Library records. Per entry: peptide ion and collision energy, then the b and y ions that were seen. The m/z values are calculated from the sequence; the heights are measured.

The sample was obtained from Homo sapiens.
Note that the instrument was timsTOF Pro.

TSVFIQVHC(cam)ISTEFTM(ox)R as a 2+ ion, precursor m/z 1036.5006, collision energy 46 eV
288.155=0.70 [b3]
423.202=0.55 [y3]
435.224=1.00 [b4]
548.308=0.55 [b5]
570.270=0.28 [y4]
676.366=0.65 [b6]
699.313=0.32 [y5]
775.435=0.62 [b7]
800.361=0.10 [y6]
887.393=0.35 [y7]
912.494=0.48 [b8]
1000.477=0.10 [y8]
1072.524=0.39 [b9]
1160.507=0.34 [y9]
1185.609=0.45 [b10]
1272.641=0.62 [b11]
1297.566=0.89 [y10]
1396.635=0.27 [y11]
1524.693=0.27 [y12]

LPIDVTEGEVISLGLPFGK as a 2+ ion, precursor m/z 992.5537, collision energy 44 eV
204.134=0.04 [y2]
211.144=0.04 [b2]
324.228=0.11 [b3]
351.203=0.12 [y3]
439.255=0.30 [b4]
448.255=1.00 [y4]
538.324=0.40 [b5]
561.340=0.16 [y5]
618.361=0.34 [y6]
639.371=0.19 [b6]
731.445=0.12 [y7]
768.414=0.23 [b7]
818.477=0.33 [y8]
825.435=0.05 [b8]
931.561=0.15 [y9]
954.478=0.14 [b9]
1030.630=0.09 [y10]
1053.546=0.19 [b10]
1159.672=0.03 [y11]
1166.630=0.08 [b11]
1216.694=0.13 [y12]
1253.662=0.02 [b12]
1345.736=0.05 [y13]
1366.746=0.01 [b13]
1423.768=0.03 [b14]
1446.784=0.04 [y14]
1536.852=0.04 [b15]
1545.852=0.01 [y15]
1660.879=0.03 [y16]

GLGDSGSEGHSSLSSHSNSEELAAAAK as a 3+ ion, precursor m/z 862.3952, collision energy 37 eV
343.161=0.23 [b4]
614.302=0.46 [y12(2+)]
897.370=0.11 [b10]
913.437=0.30 [y18(2+)]
984.402=0.53 [b11]
1049.985=1.00 [y21(2+)]
1122.012=0.45 [y23(2+)]

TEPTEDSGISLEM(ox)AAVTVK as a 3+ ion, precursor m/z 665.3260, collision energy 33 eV
231.098=0.35 [b2]
347.229=0.67 [y3]
446.297=0.97 [y4]
489.270=0.38 [y9(2+)]
517.334=0.29 [y5]
588.372=0.33 [y6]
673.268=0.32 [b6]
735.407=0.94 [y7]
760.300=0.09 [b7]
817.321=0.21 [b8]
833.914=1.00 [y16(2+)]
864.450=0.56 [y8]
882.440=0.44 [y17(2+)]
930.405=0.49 [b9]
977.534=0.38 [y9]
1017.437=0.23 [b10]
1064.566=0.59 [y10]

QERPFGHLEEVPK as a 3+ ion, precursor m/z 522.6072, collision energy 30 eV
244.166=0.36 [y2]
258.108=0.29 [b2]
343.234=0.23 [y3]
414.210=0.33 [b3]
426.709=0.53 [b7(2+)]
454.745=0.34 [y8(2+)]
472.277=0.17 [y4]
483.251=0.60 [b8(2+)]
511.262=0.32 [b4]
547.773=0.58 [b9(2+)]
576.806=0.32 [y10(2+)]
601.319=0.30 [y5]
612.294=0.64 [b10(2+)]
658.331=0.26 [b5]
661.828=0.50 [b11(2+)]
710.354=0.05 [b12(2+)]
714.403=0.38 [y6]
715.352=1.00 [b6]
719.378=0.25 [y12(2+)]
851.462=0.21 [y7]
852.411=0.21 [b7]
908.484=0.12 [y8]
965.495=0.05 [b8]
1055.552=0.05 [y9]
1094.538=0.11 [b9]
1223.580=0.21 [b10]

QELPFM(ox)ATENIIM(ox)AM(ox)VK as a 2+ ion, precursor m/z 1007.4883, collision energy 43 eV
246.181=0.43 [y2]
258.108=0.63 [b2]
371.193=1.00 [b3]
393.217=0.41 [y3]
464.254=0.06 [y4]
611.289=0.20 [y5]
615.314=0.24 [b5]
724.373=0.07 [y6]
833.386=0.38 [b7]
837.457=0.25 [y7]
951.500=0.13 [y8]
1080.543=0.27 [y9]
1181.590=0.23 [y10]
1290.604=0.20 [b11]
1403.688=0.15 [b12]
1546.731=0.22 [y13]
1643.784=0.20 [y14]

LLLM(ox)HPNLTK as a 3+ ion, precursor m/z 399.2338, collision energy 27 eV
227.175=1.00 [b2]
355.203=0.81 [y6(2+)]
475.287=0.95 [y4]
572.340=0.64 [y5]
709.399=0.73 [y6]
856.435=0.42 [y7]
969.519=0.32 [y8]

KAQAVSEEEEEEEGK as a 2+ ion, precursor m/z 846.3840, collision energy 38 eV
328.198=0.35 [b3]
498.303=0.24 [b5]
591.262=1.00 [y5]
978.390=0.21 [y8]
1194.464=0.22 [y10]

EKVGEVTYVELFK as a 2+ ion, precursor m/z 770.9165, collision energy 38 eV
258.145=0.24 [b2]
294.181=0.38 [y2]
357.213=1.00 [b3]
407.265=0.31 [y3]
414.235=0.52 [b4]
536.308=0.52 [y4]
543.277=0.43 [b5]
635.376=0.09 [y5]
642.346=0.19 [b6]
743.393=0.15 [b7]
798.440=0.44 [y6]
899.487=0.64 [y7]
906.457=0.20 [b8]
998.556=0.27 [y8]
1005.525=0.23 [b9]
1127.598=0.42 [y9]
1134.568=0.33 [b10]
1184.620=0.12 [y10]
1247.652=0.06 [b11]
1283.688=0.25 [y11]

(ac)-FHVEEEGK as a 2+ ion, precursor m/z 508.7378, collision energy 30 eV
204.134=0.69 [y2]
327.145=0.32 [b2]
333.177=0.33 [y3]
426.214=0.23 [b3]
462.219=0.35 [y4]
555.256=0.26 [b4]
591.262=1.00 [y5]
684.299=0.25 [b5]
690.330=0.43 [y6]
813.341=0.26 [b6]
827.389=0.26 [y7]

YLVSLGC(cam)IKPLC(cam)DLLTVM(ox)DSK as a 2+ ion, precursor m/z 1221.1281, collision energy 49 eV
376.223=0.49 [b3]
496.207=1.00 [y4]
576.339=0.25 [b5]
595.276=0.55 [y5]
696.323=0.44 [y6]
922.491=0.63 [y8]
1034.570=0.40 [b9]
1310.633=0.13 [y11]

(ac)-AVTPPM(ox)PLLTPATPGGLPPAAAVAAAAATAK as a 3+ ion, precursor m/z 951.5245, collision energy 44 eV
213.123=0.13 [b2]
314.171=0.14 [b3]
390.235=0.04 [y4]
411.224=0.08 [b4]
461.272=0.10 [y5]
532.309=0.09 [y6]
542.311=0.18 [y13(2+)]
590.838=1.00 [y14(2+)]
603.346=0.12 [y7]
655.312=0.10 [b6]
674.383=0.10 [y8]
675.891=0.10 [y16(2+)]
752.928=0.16 [y18(2+)]
773.452=0.11 [y9]
803.452=0.09 [y19(2+)]
844.489=0.11 [y10]
865.449=0.09 [b8]
887.497=0.16 [y21(2+)]
938.020=0.07 [y22(2+)]
978.533=0.10 [b9]
994.562=0.10 [y23(2+)]
1079.581=0.10 [b10]
1083.616=0.08 [y13]
1099.631=0.03 [y25(2+)]
1180.668=0.11 [y14]
1247.670=0.09 [b12]
1270.201=0.05 [y28(2+)]
1348.718=0.04 [b13]
1504.848=0.06 [y18]

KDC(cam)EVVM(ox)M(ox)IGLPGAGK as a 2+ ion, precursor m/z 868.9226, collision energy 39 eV
204.134=0.01 [y2]
244.129=0.08 [b2]
275.171=0.07 [y3]
332.193=0.10 [y4]
404.160=0.14 [b3]
429.246=1.00 [y5]
533.202=0.11 [b4]
542.330=0.08 [y6]
599.351=0.20 [y7]
632.271=0.24 [b5]
712.435=0.15 [y8]
731.339=0.23 [b6]
859.471=0.08 [y9]
878.375=0.07 [b7]
1006.506=0.08 [y10]
1025.410=0.03 [b8]
1105.574=0.05 [y11]
1138.494=0.10 [b9]
1195.516=0.09 [b10]
1204.643=0.01 [y12]
1308.600=0.06 [b11]
1333.685=0.03 [y13]
1405.652=0.01 [b12]
1533.711=0.04 [b14]
1608.743=0.02 [y15]

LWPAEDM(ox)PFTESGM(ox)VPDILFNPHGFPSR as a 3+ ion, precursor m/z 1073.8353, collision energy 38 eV
300.171=0.60 [b2]
456.228=0.18 [y8(2+)]
468.261=0.35 [b4]
586.304=1.00 [y10(2+)]
597.303=0.47 [b5]
748.886=0.40 [y13(2+)]
798.420=0.36 [y14(2+)]
859.365=0.30 [b7]
900.448=0.49 [y16(2+)]
1008.486=0.48 [y18(2+)]
1171.601=0.19 [y10]
1312.101=0.19 [y23(2+)]
1460.668=0.23 [y26(2+)]